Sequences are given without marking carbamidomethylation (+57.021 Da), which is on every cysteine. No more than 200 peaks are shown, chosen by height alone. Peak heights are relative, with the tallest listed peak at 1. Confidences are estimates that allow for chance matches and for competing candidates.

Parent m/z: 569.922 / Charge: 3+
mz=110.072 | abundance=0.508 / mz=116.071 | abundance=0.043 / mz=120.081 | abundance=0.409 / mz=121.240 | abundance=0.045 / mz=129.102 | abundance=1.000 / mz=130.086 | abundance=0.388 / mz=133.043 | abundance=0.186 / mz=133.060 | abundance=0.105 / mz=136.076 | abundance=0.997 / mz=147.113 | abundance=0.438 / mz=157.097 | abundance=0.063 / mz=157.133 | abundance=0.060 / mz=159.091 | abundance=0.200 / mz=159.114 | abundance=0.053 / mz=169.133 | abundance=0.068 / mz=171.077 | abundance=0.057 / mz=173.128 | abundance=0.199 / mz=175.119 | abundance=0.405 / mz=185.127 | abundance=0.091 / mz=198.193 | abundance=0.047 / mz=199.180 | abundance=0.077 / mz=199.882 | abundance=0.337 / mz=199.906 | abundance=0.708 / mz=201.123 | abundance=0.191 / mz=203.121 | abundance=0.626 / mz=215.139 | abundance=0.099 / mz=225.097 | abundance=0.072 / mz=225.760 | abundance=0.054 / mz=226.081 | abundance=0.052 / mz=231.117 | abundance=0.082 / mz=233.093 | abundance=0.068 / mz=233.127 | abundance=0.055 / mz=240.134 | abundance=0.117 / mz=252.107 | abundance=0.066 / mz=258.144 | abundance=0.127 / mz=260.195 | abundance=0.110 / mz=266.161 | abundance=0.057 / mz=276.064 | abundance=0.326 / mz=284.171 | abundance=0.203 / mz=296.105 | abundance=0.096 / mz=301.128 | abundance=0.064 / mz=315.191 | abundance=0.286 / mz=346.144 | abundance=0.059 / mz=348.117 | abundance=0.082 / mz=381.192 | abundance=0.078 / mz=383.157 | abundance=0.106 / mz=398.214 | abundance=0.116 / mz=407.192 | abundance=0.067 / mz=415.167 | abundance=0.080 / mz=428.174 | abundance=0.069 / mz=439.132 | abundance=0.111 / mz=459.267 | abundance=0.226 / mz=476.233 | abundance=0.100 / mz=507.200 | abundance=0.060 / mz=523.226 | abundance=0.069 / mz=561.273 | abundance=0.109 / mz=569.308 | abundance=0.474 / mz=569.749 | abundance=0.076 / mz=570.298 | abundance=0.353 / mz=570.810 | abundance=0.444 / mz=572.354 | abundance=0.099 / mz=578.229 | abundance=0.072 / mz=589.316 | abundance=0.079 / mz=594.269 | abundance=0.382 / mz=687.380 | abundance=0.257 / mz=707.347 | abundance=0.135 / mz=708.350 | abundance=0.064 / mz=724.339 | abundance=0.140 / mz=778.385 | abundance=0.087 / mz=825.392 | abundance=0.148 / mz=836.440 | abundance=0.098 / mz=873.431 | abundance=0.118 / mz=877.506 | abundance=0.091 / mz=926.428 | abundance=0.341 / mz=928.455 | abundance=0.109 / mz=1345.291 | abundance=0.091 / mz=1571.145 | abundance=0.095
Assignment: MVDCYLTTYYNHK (0.99)
PTMs: only the fixed ones; Formula: C76H110N18O23S2; Calculated mass: 1706.7433 Da; Matched intensity: 38%; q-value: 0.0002; Taxon: Apis mellifera; Order not fixed by the main ion series: M1-V2, C4-L6
Marked peaks: 110.072 = immonium H, 129.102 = y1-H2O, 130.086 = y1-NH3, 133.043 = immonium C(cam), 136.076 = immonium Y, 147.113 = y1, 203.121 = a2, 231.117 = b2, 266.161 = y2-H2O, 284.171 = y2, 346.144 = b3, 381.192 = y3-NH3, 398.214 = y3, 561.273 = y4, 724.339 = y5, 825.392 = y6, 926.428 = y7

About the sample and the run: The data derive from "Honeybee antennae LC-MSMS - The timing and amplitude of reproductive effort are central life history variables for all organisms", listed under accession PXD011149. The sample was taken from Apis mellifera. Proteolysis was carried out with trypsin. What were the spectra measured on? Q Exactive.